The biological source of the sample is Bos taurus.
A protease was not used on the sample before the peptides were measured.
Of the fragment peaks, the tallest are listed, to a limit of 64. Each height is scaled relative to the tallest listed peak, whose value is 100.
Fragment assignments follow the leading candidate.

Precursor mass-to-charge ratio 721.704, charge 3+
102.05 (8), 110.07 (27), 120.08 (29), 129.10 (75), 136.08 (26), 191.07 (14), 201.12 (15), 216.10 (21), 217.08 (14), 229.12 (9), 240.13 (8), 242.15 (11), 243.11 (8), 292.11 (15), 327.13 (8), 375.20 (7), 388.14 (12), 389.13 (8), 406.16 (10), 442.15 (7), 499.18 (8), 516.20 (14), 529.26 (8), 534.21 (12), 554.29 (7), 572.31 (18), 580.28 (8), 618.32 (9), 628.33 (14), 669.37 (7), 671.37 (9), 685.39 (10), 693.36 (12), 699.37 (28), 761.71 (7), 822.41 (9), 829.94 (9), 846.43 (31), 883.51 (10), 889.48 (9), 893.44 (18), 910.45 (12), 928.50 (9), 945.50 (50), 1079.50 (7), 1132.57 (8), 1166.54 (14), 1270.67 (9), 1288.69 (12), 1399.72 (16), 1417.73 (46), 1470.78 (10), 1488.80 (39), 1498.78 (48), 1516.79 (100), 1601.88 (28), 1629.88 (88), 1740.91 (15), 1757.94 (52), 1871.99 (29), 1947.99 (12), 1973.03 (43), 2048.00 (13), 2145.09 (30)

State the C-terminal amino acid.
It is glycine (G).

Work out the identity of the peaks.
y2+ +DG 191.07
y3+ +T 292.11
y4+ +N 406.16
y5+ +Q 534.21
b2+ +VE 229.12
b5+ +KGD 529.26
b6+ +V 628.33
b7+ +A 699.37
b8+ +F 846.43
b9+ +V 945.50
b13+ 1417.73
b14+ +V 1516.79
b15+ +I 1629.88
b16+ +Q 1757.94
b17+ +N 1871.99
b18+ +T 1973.03
y4-H2O+ 388.14
y4-NH3+ 389.13
y5-H2O+ 516.20
b13-H2O+ 1399.72
b14-H2O+ 1498.78
b16-NH3+ 1740.91
a2+ 201.12
a7+ 671.37
a14+ 1488.80
a15+ 1601.88
int. NT 216.10
int. TD 217.08
int. IQ 242.15
int. QN 243.11
immonium E 102.05
immonium F 120.08

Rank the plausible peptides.
VEKGDVAFVKDQTVIQNTDG
Certainty: confident

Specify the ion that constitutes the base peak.
Peak m/z 1516.79 -> b14+: the first 14 residues (VEKGDVAFVKDQTV), charge 1+.

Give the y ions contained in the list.
y2, y3, y4 and y5.